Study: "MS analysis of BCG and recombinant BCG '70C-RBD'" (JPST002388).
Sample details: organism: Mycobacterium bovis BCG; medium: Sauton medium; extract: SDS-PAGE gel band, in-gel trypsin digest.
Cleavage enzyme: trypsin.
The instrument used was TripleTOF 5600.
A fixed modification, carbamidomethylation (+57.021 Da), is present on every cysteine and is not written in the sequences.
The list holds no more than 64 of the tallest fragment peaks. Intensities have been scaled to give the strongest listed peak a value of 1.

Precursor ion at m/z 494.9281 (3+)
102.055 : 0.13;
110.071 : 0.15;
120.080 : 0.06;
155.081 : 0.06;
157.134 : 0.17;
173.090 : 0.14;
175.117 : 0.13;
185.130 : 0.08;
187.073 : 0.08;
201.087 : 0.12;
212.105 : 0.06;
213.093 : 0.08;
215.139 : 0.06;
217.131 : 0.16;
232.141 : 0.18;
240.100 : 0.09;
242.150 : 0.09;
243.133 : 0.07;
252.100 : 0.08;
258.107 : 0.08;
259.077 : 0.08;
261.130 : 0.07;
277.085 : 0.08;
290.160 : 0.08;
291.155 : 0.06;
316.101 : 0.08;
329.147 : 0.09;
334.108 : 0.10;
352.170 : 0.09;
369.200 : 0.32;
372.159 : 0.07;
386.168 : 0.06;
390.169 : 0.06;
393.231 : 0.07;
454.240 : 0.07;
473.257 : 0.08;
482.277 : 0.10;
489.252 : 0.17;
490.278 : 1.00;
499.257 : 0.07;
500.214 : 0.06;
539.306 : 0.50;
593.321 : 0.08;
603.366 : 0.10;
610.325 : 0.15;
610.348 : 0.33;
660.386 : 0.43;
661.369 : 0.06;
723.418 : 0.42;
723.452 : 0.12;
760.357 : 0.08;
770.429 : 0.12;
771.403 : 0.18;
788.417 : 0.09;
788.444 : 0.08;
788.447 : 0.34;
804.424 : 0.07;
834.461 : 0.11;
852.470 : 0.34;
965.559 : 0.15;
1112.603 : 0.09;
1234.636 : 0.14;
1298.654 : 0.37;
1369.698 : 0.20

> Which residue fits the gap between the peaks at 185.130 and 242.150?
The difference is 57.020, which corresponds to glycine (G), residue mass 57.021.

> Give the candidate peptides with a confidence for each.
LAGEM[+15.9949]LELAGIHGR
Reliability: very strong, 99%

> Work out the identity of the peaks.
y5 (539.306), y7 (723.418), y12 (1298.654), y8 (852.470), y6 (610.348), y3 (369.200), y13 (1369.698), y2 (232.141), parent-NH3+++ (489.252), a2 (157.134), immonium H (110.071), y9 (965.559), y1 (175.117), immonium E (102.055), y8-H2O (834.461), GEM[+15.9949] internal (334.108), y4 (482.277), y3-NH3 (352.170), AGE-H2O internal (240.100), b3 (242.150), y10 (1112.603), y6-NH3 (593.321), b2 (185.130), EM[+15.9949] internal (277.085), GE internal (187.073), AGE internal (258.107), EM[+15.9949]-H2O internal (259.077), b7 (760.357), EM[+15.9949]L-H2O internal (372.159), LE internal (243.133), EM[+15.9949]L internal (390.169), b5-H2O (500.214), LE-CO internal (215.139)
Apparently also in the isolation window: AEQGLPFAR (2+), giving b2 (201.087), b3 (329.147), b4 (386.168), y4 (490.278), y5 (603.366), y6 (660.386), y7 (788.444)